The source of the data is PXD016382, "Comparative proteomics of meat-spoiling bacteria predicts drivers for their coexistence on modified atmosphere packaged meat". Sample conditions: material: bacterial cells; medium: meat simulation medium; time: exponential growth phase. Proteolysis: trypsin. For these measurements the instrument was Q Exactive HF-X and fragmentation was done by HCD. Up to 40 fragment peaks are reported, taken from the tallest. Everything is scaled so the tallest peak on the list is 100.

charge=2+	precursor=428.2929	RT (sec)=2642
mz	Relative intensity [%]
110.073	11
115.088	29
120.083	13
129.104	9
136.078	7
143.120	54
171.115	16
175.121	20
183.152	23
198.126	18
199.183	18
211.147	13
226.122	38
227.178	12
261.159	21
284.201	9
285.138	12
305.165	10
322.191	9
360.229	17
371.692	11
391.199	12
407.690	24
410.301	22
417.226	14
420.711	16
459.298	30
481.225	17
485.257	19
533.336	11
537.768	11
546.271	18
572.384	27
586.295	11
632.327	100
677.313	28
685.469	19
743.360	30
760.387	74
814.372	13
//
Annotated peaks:
mz,ion
261.159,y2 +NK
360.229,y3 +V
459.298,y4 +V
572.384,y5 +I
685.469,y6 +I
171.115,b2 +GI
284.201,b3 +I
129.104,y1-18
143.120,a2
Ranking:
  GIIIVVNK	almost certain, 99%
Modifications: none | Chemical formula: C40H74N10O10 | Monoisotopic mass: 854.5589 Da | Share of listed intensity explained: 23% | Bonds covered: 5 of 7 | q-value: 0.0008 | Protein: GTPase Der (der, A0AAW9K6Y2) | Protein positions: 289-296 | Taxon: Carnobacterium maltaromaticum | Precursor neutral mass: 854.571 Da
Further peaks fit a co-eluting peptide: IPIFHMEAGNR [z=3] - y1 175.121, b2 211.147, y4 417.226, y5 546.271, y6 677.313, y7 814.372